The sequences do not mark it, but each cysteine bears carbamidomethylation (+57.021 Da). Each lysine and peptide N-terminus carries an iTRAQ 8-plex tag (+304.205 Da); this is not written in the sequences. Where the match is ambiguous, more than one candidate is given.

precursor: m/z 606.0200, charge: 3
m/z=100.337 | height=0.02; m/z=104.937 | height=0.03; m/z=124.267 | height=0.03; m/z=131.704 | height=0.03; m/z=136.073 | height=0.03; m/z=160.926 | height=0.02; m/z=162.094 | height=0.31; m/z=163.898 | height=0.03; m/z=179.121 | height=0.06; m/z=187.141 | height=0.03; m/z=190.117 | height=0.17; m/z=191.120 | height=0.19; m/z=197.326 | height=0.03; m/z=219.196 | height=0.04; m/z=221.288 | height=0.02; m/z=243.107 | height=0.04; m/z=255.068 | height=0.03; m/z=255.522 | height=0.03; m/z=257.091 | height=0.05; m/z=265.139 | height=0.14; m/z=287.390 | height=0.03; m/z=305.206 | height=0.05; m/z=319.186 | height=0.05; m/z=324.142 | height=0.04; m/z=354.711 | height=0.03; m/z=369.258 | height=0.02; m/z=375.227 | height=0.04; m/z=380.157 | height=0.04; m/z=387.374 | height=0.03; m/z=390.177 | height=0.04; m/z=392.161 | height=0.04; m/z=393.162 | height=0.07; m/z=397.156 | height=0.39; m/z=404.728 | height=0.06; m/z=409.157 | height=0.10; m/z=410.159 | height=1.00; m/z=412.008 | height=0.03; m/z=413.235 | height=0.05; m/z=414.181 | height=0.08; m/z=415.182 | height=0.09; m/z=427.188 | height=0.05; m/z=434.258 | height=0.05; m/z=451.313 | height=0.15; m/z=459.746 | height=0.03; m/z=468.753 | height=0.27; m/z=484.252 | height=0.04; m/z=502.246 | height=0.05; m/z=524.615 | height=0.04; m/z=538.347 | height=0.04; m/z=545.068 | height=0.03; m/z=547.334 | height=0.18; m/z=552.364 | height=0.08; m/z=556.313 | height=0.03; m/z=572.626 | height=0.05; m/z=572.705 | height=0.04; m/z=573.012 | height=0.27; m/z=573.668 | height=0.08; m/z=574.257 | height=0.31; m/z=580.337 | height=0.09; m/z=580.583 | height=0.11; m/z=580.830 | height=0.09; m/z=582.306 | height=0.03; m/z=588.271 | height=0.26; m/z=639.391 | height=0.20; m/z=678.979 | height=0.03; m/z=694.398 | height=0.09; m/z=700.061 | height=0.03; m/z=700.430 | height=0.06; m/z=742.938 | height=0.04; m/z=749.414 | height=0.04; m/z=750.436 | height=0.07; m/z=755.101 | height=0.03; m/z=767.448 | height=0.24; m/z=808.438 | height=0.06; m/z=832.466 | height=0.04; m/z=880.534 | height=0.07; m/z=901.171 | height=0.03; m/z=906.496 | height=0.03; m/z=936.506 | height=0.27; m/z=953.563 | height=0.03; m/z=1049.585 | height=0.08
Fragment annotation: [(451.313, "y1+"), (552.364, "y2+"), (639.391, "y3+"), (767.448, "y4+"), (880.534, "y5+"), (434.258, "b1+"), (547.334, "b2+"), (694.398, "b3+"), (808.438, "b4+"), (936.506, "b5+"), (1049.585, "b6+"), (375.227, "y4-H2O++")]
Shortlist: {"Q(deam)IFNQIQSTK": "very strong"}
Mods: deamidation on Q1
Monoisotopic mass: 1815.0352 Da
Matched intensity: 20%
Cleavages seen: 9 of 9
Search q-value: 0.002
Protein match: ATP synthase subunit gamma, mitochondrial (PHATRDRAFT_18398, B7FTE2)
Protein positions: 28-37
Protein's organism: Phaeodactylum tricornutum
Residues the ladder does not order: none

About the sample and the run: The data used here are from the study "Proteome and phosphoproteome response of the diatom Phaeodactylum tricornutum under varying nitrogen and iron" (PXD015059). Biological source: Phaeodactylum tricornutum. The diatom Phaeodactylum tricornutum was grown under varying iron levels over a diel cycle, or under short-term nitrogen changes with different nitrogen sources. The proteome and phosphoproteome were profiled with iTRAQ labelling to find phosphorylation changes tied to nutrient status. Digested with trypsin. Instrument: LTQ Orbitrap Velos.